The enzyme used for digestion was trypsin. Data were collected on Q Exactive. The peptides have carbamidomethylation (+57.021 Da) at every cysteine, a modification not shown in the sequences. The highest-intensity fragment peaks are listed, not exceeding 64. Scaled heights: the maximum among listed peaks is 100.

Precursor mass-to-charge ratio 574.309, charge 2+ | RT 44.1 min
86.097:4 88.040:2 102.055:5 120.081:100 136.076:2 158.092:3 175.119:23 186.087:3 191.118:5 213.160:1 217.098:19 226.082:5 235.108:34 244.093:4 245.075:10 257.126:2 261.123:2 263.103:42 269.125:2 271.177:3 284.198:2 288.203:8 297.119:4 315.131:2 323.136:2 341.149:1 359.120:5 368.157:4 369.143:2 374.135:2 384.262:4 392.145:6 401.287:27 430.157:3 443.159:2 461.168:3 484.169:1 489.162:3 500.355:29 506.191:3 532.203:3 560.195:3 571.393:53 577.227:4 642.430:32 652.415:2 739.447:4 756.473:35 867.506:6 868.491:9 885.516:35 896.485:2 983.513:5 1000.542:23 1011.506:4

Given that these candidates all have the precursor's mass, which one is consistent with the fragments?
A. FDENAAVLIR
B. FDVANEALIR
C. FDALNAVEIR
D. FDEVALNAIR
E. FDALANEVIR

Which one? A, FDENAAVLIR. Tally of matched b and y ions: 13 for A, 6 for B, 5 for C, 7 for D and 5 for E.

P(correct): 99%
Explained peaks: {"Imm-L/I": 86.097, "Imm-D": 88.040, "Imm-E": 102.055, "Imm-F": 120.081, "y1-NH3+": 158.092, "y1+": 175.119, "int(NA)": 186.087, "int(VL)": 213.160, "int(EN-H2O)": 226.082, "a2+": 235.108, "int(EN)": 244.093, "int(DE)": 245.075, "int(NAA)": 257.126, "b2+": 263.103, "y2-NH3+": 271.177, "int(AVL)": 284.198, "y2+": 288.203, "int(ENA-H2O)": 297.119, "int(ENA)": 315.131, "int(DEN)": 359.120, "b3-H2O+": 374.135, "y3-NH3+": 384.262, "b3+": 392.145, "y3+": 401.287, "int(DENA)": 430.157, "b4-NH3+": 489.162, "y4+": 500.355, "b4+": 506.191, "b5-NH3+": 560.195, "y5+": 571.393, "b5+": 577.227, "y6+": 642.430, "y7-NH3+": 739.447, "y7+": 756.473, "y8-H2O+": 867.506, "y8-NH3+": 868.491, "y8+": 885.516, "y9-NH3+": 983.513, "y9+": 1000.542}